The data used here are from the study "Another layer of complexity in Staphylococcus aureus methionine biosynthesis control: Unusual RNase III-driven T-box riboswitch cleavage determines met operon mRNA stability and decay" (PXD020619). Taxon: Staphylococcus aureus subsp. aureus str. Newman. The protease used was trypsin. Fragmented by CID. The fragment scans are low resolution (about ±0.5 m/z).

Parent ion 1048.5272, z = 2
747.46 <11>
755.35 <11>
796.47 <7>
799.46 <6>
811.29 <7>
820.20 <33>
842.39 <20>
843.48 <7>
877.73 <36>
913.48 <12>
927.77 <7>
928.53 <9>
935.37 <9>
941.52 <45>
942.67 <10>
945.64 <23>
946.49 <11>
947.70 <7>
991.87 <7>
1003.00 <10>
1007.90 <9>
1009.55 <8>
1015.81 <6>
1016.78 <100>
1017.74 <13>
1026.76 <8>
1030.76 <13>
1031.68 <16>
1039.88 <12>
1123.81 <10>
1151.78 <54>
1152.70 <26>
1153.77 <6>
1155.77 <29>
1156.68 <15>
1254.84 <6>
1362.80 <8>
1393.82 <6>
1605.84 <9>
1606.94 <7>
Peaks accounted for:
- 945.64: y9
- 1155.77: y11 +PL
- 1254.84: y12 +V
- 820.20: y15++ +EVR
- 877.73: y16++ +D
- 935.37: y17++ +D
- 991.87: y18++ +L
- 842.39: b7
- 941.52: b8 +V
- 1151.78: b10 +PL
- 1362.80: b12 +PN
- 1605.84: b15 +GGE
- 928.53: y9-NH3
- 1393.82: y13-NH3
- 913.48: a8
- 1123.81: a10
- 1039.88: parent-H2O++
- 843.48: b7 isotope
- 942.67: b8 isotope
- 946.49: y9 isotope
- 1152.70: b10 isotope
- 1156.68: y11 isotope
- 1606.94: b15 isotope
Best candidate: [Carbamidomethyl]-GLDDEVRVPLPNGGEMNVK
Match confidence: 0.80